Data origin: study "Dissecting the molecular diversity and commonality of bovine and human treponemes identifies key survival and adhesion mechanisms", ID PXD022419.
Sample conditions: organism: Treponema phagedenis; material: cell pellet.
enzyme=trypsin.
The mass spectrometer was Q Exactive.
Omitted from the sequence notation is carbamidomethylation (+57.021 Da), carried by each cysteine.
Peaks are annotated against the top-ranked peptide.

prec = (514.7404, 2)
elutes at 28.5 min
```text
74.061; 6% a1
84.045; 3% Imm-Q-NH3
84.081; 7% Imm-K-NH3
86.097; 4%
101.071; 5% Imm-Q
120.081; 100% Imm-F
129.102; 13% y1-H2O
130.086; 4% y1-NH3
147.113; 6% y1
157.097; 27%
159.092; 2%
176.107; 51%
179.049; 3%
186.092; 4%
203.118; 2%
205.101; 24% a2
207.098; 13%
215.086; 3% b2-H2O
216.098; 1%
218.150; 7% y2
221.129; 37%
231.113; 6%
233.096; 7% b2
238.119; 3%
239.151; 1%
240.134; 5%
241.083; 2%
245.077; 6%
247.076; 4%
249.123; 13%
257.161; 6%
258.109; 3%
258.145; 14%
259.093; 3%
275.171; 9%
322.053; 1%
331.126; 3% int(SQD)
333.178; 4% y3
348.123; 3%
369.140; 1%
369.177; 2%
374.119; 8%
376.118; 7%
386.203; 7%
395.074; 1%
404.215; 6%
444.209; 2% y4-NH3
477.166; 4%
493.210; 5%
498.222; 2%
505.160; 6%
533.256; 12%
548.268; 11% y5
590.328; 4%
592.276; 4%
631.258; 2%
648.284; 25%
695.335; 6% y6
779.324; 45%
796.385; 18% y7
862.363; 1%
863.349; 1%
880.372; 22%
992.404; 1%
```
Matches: {"TMTFSQDAK": "very high"}
Modified residues: none
Bond coverage: 6 of 8
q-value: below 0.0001
Neutral mass: 1027.466 Da